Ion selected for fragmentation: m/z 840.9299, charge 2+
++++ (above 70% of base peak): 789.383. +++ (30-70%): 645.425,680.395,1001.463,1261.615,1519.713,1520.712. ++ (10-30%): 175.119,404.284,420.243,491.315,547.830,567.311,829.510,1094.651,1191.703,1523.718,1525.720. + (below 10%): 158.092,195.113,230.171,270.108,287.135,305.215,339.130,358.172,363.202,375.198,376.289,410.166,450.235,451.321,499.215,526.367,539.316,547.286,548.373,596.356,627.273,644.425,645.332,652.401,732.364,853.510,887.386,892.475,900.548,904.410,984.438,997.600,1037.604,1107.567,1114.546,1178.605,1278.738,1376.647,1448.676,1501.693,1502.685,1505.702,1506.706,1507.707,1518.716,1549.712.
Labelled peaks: y1-NH3 158.092 | y1 175.119 | int. PDG 270.108 | y2-NH3 287.135 | intact tag 305.215 | y3-NH3 358.172 | y3 375.198 | b1 420.243 | int. PDGSAA 499.215 | a2 539.316 | b2 567.311 | y6 645.332 | a3 652.401 | b3 680.395 | y7 732.364 | y8 789.383 | y9-NH3 887.386 | b5 892.475 | y9 904.410 | y10-NH3 984.438 | y10 1001.463 | b8 1107.567 | y11 1114.546 | b9 1178.605 | y12 1261.615
Best match: [+304.2071]-DFLPDGSAAQAER
ID confidence: 0.99
Modifications: a TMTpro tag on the N-terminus | Precursor error: +0.8 ppm | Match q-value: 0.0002 | Measured neutral mass: 1679.845 Da | Order taken from the database: A11-E12
Probable co-eluting peptide: [+304.2071]-VSPPPAPSPPK[+304.2071], 2+, precursor 841.51. Ions: y1 451.321 | b2 491.315 | y2 548.373 | y3 645.425 | y5 829.510 | b6 853.510 | y6 900.548 | y7 997.600 | y8 1094.651 | y9 1191.703 | y10 1278.738

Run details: Source species: Homo sapiens. Recorded for this sample: material: cells. Digestion protease: trypsin. Ions fragmented via HCD.